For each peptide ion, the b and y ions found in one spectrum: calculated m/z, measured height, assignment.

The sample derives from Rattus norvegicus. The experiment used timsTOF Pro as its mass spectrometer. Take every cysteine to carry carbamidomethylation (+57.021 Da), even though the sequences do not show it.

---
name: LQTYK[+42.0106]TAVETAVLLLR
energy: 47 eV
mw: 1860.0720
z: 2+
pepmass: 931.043
mz: [242.150,288.203,343.198,401.287,506.261,514.371,613.440,676.366,684.477,777.414,785.524,848.451,914.567,947.520,1013.635,1084.672,1177.610,1185.720,1347.715,1355.826]
h: [0.427,0.644,0.686,0.482,1.000,0.545,0.476,0.469,0.476,0.531,0.490,0.476,0.406,0.420,0.455,0.965,0.287,0.371,0.273,0.329]
ion: ["b2","y2","b3","y3","b4","y4","y5","b5","y6","b6","y7","b7","y8","b8","y9","y10","b10","y11","b12","y12"]

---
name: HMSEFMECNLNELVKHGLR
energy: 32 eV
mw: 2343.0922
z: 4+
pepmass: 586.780
mz: [269.107,288.203,345.224,356.139,411.769,476.290,482.283,485.181,610.378,632.250,709.447,763.290,791.412,822.531,856.932,892.333,951.573,1052.363]
h: [0.851,0.710,0.907,0.093,1.000,0.580,0.645,0.580,0.561,0.841,0.691,0.664,0.467,0.421,0.607,0.589,0.262,0.299]
ion: ["b2","y2","y3","b3","y7++","y8++","y4","b4","y5","b5","y6","b6","y13++","y7","y14++","b7","y8","b8"]

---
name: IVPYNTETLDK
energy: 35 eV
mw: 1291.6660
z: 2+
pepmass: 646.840
mz: [213.160,476.271,587.319,605.314,706.362,820.405,918.457,983.468,1080.521]
h: [0.736,0.505,1.000,0.637,0.670,0.780,0.681,0.132,0.604]
ion: ["b2","y4","b5","y5","y6","y7","b8","y8","y9"]

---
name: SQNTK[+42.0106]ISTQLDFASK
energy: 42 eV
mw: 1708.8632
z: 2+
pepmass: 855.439
mz: [216.098,234.145,305.182,330.141,431.188,452.250,567.277,601.294,680.361,714.378,801.410,808.420,902.458,909.468,996.500,1030.516,1109.584,1143.600,1258.627,1279.689,1380.737,1405.696,1476.733,1494.780]
h: [0.212,0.168,0.148,0.627,0.311,0.212,0.256,0.547,0.278,0.565,0.075,0.547,0.121,0.269,1.000,0.075,0.455,0.260,0.174,0.219,0.161,0.108,0.135,0.068]
ion: ["b2","y2","y3","b3","b4","y4","y5","b5","y6","b6","b7","y7","b8","y8","y9","b9","y10","b10","b11","y11","y12","b12","b13","y13"]

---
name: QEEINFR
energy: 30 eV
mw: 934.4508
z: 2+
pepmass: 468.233
mz: [258.108,322.187,436.230,549.314,678.357,807.400]
h: [0.640,0.430,0.468,0.554,1.000,0.242]
ion: ["b2","y2","y3","y4","y5","y6"]

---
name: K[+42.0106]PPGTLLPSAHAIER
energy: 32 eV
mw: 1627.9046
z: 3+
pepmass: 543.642
mz: [304.162,348.693,392.209,417.246,440.735,467.274,488.283,497.277,523.287,604.343,625.342,636.372,663.382,681.380,696.379,729.907,749.456,783.411,880.464,993.548]
h: [0.852,0.557,0.307,0.330,0.795,0.545,0.568,0.358,0.193,0.472,0.307,0.602,0.284,0.307,0.318,0.330,0.335,0.335,1.000,0.222]
ion: ["y2","y6++","y7++","y3","y8++","b9++","y4","y9++","b5","y11++","y5","b6","b13++","y13++","y6","y14++","b7","y7","y8","y9"]

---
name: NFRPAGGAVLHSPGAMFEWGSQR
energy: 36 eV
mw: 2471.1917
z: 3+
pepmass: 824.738
mz: [560.804,604.320,633.290,633.310,676.806,771.390,782.396,870.458,983.542,1013.491,1042.002,1085.518,1120.601,1207.633,1265.573]
h: [0.412,1.000,0.480,0.378,0.581,0.182,0.567,0.406,0.439,0.358,0.615,0.250,0.284,0.135,0.182]
ion: ["b11++","b12++","y11++","y5","y12++","b8","b16++","b9","b10","b19++","b20++","b21++","b11","b12","y11"]

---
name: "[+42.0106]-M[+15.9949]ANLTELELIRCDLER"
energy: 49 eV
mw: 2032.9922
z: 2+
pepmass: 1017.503
mz: [261.090,375.133,488.217,589.265,718.308,831.392,848.404,1186.602,1203.615,1445.742,1546.789,1659.873]
h: [0.182,0.802,0.614,0.918,0.466,0.791,0.153,0.220,1.000,0.119,0.116,0.116]
ion: ["b2","b3","b4","b5","b6","b7","y6","b10","y9","y11","y12","y13"]

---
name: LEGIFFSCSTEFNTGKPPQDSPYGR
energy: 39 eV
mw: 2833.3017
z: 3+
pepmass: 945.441
mz: [300.155,413.239,579.289,601.302,707.376,919.427,954.439,1020.958,1064.474,1138.008,1211.542,1268.084]
h: [0.941,0.118,0.306,0.647,0.659,0.212,0.741,0.988,0.659,0.753,1.000,0.412]
ion: ["b3","b4","y5","y11++","b6","y8","b8","y18++","y19++","y20++","y21++","y22++"]